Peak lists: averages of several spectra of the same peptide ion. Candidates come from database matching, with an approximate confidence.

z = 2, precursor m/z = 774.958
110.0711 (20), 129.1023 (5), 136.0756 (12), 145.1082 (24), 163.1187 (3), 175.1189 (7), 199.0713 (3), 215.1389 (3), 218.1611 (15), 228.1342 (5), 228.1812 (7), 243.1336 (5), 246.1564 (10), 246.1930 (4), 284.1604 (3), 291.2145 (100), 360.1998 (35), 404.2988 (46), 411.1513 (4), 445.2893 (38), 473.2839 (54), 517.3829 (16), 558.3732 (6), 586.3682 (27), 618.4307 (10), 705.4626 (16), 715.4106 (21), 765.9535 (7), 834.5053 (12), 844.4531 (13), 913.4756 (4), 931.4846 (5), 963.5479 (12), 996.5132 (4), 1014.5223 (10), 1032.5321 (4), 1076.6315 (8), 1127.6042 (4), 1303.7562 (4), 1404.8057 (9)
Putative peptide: [iTRAQ4plex]-TGGLLEESTLIK[iTRAQ4plex] (high)
PTMs: an iTRAQ 4-plex tag on the N-terminus and an iTRAQ 4-plex tag on K12
Molecular formula: C63[13C]6H121N15[15N]2O22
Monoisotopic mass: 1547.9014 Da
Explained intensity: 86%
Bonds covered: 10 of 11
Interpreted peaks: {"145.11": "cleaved tag", "215.14": "int. TL", "218.16": "a1+", "228.13": "int. GGL", "243.13": "int. LE", "246.16": "b1+", "291.21": "y1+", "360.20": "b3+", "404.30": "y2+", "445.29": "a4+", "473.28": "b4+", "517.38": "y3+", "558.37": "a5+", "586.37": "b5+", "618.43": "y4+", "705.46": "y5+", "715.41": "b6+", "765.95": "precursor-H2O++", "834.51": "y6+", "844.45": "b7+", "913.48": "b8-H2O+", "931.48": "b8+", "963.55": "y7+", "1014.52": "b9-H2O+", "1032.53": "b9+", "1076.63": "y8+", "1127.60": "b10-H2O+", "1303.76": "y11+"}

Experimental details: Sample source (organism): Plasmodium falciparum. Fragmentation by HCD.